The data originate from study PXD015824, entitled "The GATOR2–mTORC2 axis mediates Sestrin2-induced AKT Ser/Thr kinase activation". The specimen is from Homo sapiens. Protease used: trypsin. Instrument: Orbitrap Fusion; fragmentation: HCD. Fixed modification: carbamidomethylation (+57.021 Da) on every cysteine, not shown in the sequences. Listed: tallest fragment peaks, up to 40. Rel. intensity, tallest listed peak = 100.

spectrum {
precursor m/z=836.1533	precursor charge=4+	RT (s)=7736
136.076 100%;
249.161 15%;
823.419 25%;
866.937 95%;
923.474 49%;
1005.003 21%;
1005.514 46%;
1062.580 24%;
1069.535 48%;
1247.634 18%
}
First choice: EFCSYLQYLEYLSQNRPPPN[Deamidated]AYELFAK (0.40); EFCSYLQYLEYLSQN[Deamidated]RPPPNAYELFAK (0.05)
Precursor neutral mass: 3340.584 Da
What each peak is, taking the likeliest candidate: imm Y (136.08), y14 2+ (823.42), y15 2+ (866.94), y16 2+ (923.47), y17 2+ (1005.00), y18 2+ (1069.54), y11 (1247.63)